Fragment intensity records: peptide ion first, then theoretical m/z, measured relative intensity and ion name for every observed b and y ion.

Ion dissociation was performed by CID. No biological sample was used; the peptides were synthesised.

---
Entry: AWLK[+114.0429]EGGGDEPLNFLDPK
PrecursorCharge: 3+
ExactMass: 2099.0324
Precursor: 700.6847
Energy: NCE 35
MZ: [244.17, 258.12, 310.18, 359.19, 367.20, 371.21, 400.21, 423.74, 428.72, 457.23, 472.28, 514.74, 536.79, 579.26, 594.30, 613.35, 619.34, 622.81, 627.79, 651.32, 679.83, 684.33, 733.39, 741.35, 742.39, 744.35, 799.41, 814.89, 846.47, 856.43, 865.42, 871.43, 913.45, 921.97, 928.94, 943.52, 977.47, 1015.00, 1028.48, 1072.57, 1157.52, 1187.59, 1244.62, 1254.57, 1367.66, 1487.70]
height: [330, 260, 20, 210, 20, 120, 30, 50, 50, 90, 540, 80, 80, 240, 60, 250, 200, 150, 180, 150, 240, 230, 250, 190, 160, 220, 60, 320, 150, 180, 630, 780, 140, 1000, 640, 400, 70, 40, 50, 30, 190, 10, 30, 30, 10, 30]
assignment: ["y2", "b2", "y5++", "y3", "y6++", "b3", "b6++", "y7++", "b7++", "b8++", "y4", "b9++", "y9++", "b10++", "y10++", "b4", "y5", "y11++", "b11++", "y12++", "y13++", "b12++", "y6", "b13++", "b5", "y14++", "b6", "b14++", "y7", "b7", "y15++", "b15++", "b8", "y16++", "b16++", "y8", "b17++", "y17++", "b9", "y9", "b10", "y10", "y11", "b11", "b12", "y14"]

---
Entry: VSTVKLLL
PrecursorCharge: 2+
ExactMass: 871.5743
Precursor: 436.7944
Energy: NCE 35
MZ: [132.10, 187.11, 245.19, 343.74, 358.27, 371.25, 387.22, 486.36, 585.43, 628.40, 686.48, 741.49, 773.51]
height: [118, 323, 59, 147, 59, 88, 59, 206, 265, 118, 1000, 647, 206]
assignment: ["y1", "b2", "y2", "y6++", "y3", "b7++", "b4", "y4", "y5", "b6", "y6", "b7", "y7"]

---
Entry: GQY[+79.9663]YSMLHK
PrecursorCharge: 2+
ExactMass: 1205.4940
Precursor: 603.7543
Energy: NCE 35
MZ: [186.09, 284.17, 389.70, 397.26, 429.12, 511.21, 528.30, 530.70, 575.24, 592.18, 615.33, 679.21, 778.39, 810.25, 923.34, 1021.42, 1060.40]
height: [120, 130, 90, 190, 590, 380, 250, 70, 240, 140, 410, 60, 930, 90, 130, 1000, 290]
assignment: ["b2", "y2", "y6++", "y3", "b3", "y7++", "y4", "b8++", "y8++", "b4", "y5", "b5", "y6", "b6", "b7", "y7", "b8"]

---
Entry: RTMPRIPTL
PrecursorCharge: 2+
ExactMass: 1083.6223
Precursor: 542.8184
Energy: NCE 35
MZ: [233.15, 321.68, 330.20, 378.22, 389.20, 426.75, 443.29, 464.77, 477.27, 486.25, 642.35, 696.44, 827.48, 928.53]
height: [20, 190, 110, 40, 40, 10, 30, 40, 250, 1000, 20, 70, 50, 100]
assignment: ["y2", "b5++", "y3", "b6++", "b3", "b7++", "y4", "y8++", "b8++", "b4", "b5", "y6", "y7", "y8"]

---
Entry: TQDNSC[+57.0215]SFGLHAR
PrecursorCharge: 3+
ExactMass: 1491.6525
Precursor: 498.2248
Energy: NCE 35
MZ: [175.12, 230.11, 246.16, 248.65, 277.16, 345.14, 350.70, 383.21, 394.21, 459.18, 474.23, 517.75, 546.22, 553.32, 574.77, 624.26, 632.28, 696.31, 700.39, 787.42]
height: [10, 100, 20, 20, 20, 20, 20, 50, 20, 80, 50, 60, 10, 60, 140, 50, 1000, 50, 20, 20]
assignment: ["y1", "b2", "y2", "y4++", "y5++", "b3", "y6++", "y3", "y7++", "b4", "y8++", "y9++", "b5", "y5", "y10++", "b11++", "y11++", "y12++", "y6", "y7"]

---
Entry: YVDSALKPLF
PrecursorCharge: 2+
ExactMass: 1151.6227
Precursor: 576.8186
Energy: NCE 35
MZ: [166.09, 263.14, 279.17, 344.72, 376.22, 378.17, 388.24, 437.74, 445.75, 465.20, 494.28, 495.29, 504.32, 536.24, 617.40, 649.32, 688.44, 775.47, 777.41, 874.47, 890.50, 987.55, 989.57]
height: [70, 310, 50, 20, 420, 160, 20, 70, 30, 130, 540, 150, 510, 350, 650, 390, 200, 170, 300, 60, 1000, 380, 20]
assignment: ["y1", "b2", "y2", "y6++", "y3", "b3", "y7++", "b8++", "y8++", "b4", "b9++", "y9++", "y4", "b5", "y5", "b6", "y6", "y7", "b7", "b8", "y8", "b9", "y9"]

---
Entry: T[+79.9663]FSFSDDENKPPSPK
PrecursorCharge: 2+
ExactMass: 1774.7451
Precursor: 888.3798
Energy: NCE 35
MZ: [329.09, 331.20, 384.22, 416.12, 428.25, 525.30, 563.19, 607.29, 626.23, 653.40, 674.76, 680.82, 723.28, 724.34, 765.25, 766.80, 767.44, 797.87, 880.28, 896.48, 1009.32, 1011.51, 1123.36, 1126.54, 1213.57, 1251.46, 1348.51, 1360.64, 1447.67]
height: [40, 40, 40, 20, 60, 730, 10, 40, 30, 80, 1000, 210, 40, 560, 70, 40, 80, 640, 100, 110, 10, 160, 20, 40, 70, 50, 20, 60, 20]
assignment: ["b2", "y3", "y7++", "b3", "y4", "y5", "b4", "y11++", "b10++", "y6", "b11++", "y12++", "b12++", "y13++", "b6", "b13++", "y7", "y14++", "b7", "y8", "b8", "y9", "b9", "y10", "y11", "b10", "b11", "y12", "y13"]

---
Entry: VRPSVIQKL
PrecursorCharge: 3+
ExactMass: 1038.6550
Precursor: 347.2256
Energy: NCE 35
MZ: [132.10, 194.63, 220.63, 251.17, 256.18, 260.20, 270.17, 300.71, 326.71, 388.26, 390.74, 392.75, 440.26, 454.79, 470.80, 501.34, 539.33, 652.41]
height: [40, 30, 50, 1000, 530, 60, 360, 60, 320, 740, 90, 70, 160, 80, 50, 760, 750, 20]
assignment: ["y1", "y3++", "b4++", "y4++", "b2", "y2", "b5++", "y5++", "b6++", "y3", "b7++", "y7++", "b4", "b8++", "y8++", "y4", "b5", "b6"]

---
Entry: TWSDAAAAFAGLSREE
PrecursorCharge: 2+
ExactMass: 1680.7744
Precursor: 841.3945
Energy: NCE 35
MZ: [288.13, 375.17, 433.20, 454.73, 490.19, 520.24, 561.23, 632.27, 633.32, 654.31, 690.34, 697.83, 703.30, 761.38, 767.87, 774.34, 790.87, 921.41, 979.48, 992.45, 1049.47, 1050.52, 1121.56, 1162.55, 1192.60, 1307.62, 1394.65]
height: [80, 20, 20, 20, 50, 20, 70, 130, 60, 30, 40, 40, 210, 1000, 70, 240, 60, 290, 660, 40, 50, 540, 240, 40, 100, 90, 260]
assignment: ["b2", "b3", "y3", "y8++", "b4", "y4", "b5", "b6", "y5", "y13++", "y6", "y14++", "b7", "y7", "b15++", "b8", "y15++", "b9", "y9", "b10", "b11", "y10", "y11", "b12", "y12", "y13", "y14"]

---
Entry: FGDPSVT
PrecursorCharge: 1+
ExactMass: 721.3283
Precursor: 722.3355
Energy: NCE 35
MZ: [403.22, 417.18, 504.21, 518.25, 575.27, 603.28]
height: [140, 10, 30, 20, 20, 1000]
assignment: ["y4", "b4", "b5", "y5", "y6", "b6"]

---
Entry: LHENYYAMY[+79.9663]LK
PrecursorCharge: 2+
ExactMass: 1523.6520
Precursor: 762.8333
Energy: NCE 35
MZ: [251.15, 260.20, 329.15, 380.19, 410.68, 446.20, 494.24, 503.23, 511.72, 516.22, 573.24, 633.24, 634.27, 637.76, 657.30, 689.78, 705.30, 706.29, 820.36, 868.37, 891.40, 1022.44, 1031.43, 1145.47, 1265.47, 1274.52, 1378.55]
height: [310, 50, 30, 170, 10, 40, 100, 330, 30, 30, 20, 90, 270, 30, 200, 110, 440, 1000, 300, 380, 220, 230, 310, 460, 180, 650, 130]
assignment: ["b2", "y2", "b5++", "b3", "b6++", "b7++", "b4", "y3", "b8++", "y7++", "y8++", "b9++", "y4", "y9++", "b5", "b10++", "y5", "y10++", "b6", "y6", "b7", "b8", "y7", "y8", "b9", "y9", "b10"]

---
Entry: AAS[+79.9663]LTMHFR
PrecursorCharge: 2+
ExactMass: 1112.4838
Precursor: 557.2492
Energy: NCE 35
MZ: [175.12, 310.08, 322.19, 346.17, 402.71, 423.16, 459.25, 470.19, 486.21, 521.73, 524.21, 590.29, 691.33, 792.31, 804.42, 939.38, 971.42]
height: [80, 150, 770, 60, 420, 100, 510, 100, 1000, 90, 240, 480, 760, 160, 560, 70, 70]
assignment: ["y1", "b3", "y2", "y5++", "y6++", "b4", "y3", "b8++", "y7++", "y8++", "b5", "y4", "y5", "b7", "y6", "b8", "y7"]

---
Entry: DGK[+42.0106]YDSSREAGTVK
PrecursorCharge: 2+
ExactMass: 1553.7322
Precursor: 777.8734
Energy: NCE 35
MZ: [246.18, 343.16, 404.25, 467.75, 475.29, 476.21, 506.22, 540.73, 576.25, 604.33, 606.80, 621.25, 655.29, 691.85, 720.36, 760.43, 847.46, 934.50, 951.42, 1049.52, 1080.46, 1151.50, 1208.52, 1212.59, 1309.57, 1408.63]
height: [20, 140, 20, 30, 70, 10, 10, 10, 20, 20, 30, 20, 20, 40, 1000, 90, 30, 160, 20, 80, 100, 60, 30, 80, 70, 100]
assignment: ["y2", "b3", "y4", "y9++", "y5", "b8++", "b4", "b9++", "b10++", "y6", "y11++", "b5", "b12++", "y12++", "y13++", "y7", "y8", "y9", "b8", "y10", "b9", "b10", "b11", "y11", "b12", "b13"]

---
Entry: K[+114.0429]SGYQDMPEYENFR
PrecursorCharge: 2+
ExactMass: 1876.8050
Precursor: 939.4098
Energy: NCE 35
MZ: [322.19, 330.18, 387.20, 436.23, 550.26, 565.27, 678.32, 728.34, 793.35, 857.38, 924.39, 954.43, 1021.44, 1085.47, 1150.48, 1200.50, 1313.55, 1328.56, 1442.59, 1491.62, 1548.64, 1556.63, 1635.67, 1703.70]
height: [10, 20, 20, 70, 60, 110, 90, 150, 200, 30, 470, 1000, 20, 360, 80, 220, 60, 140, 50, 40, 170, 20, 30, 30]
assignment: ["y2", "b2", "b3", "y3", "b4", "y4", "b5", "y5", "b6", "y6", "b7", "y7", "b8", "y8", "b9", "y9", "b10", "y10", "b11", "y11", "y12", "b12", "y13", "b13"]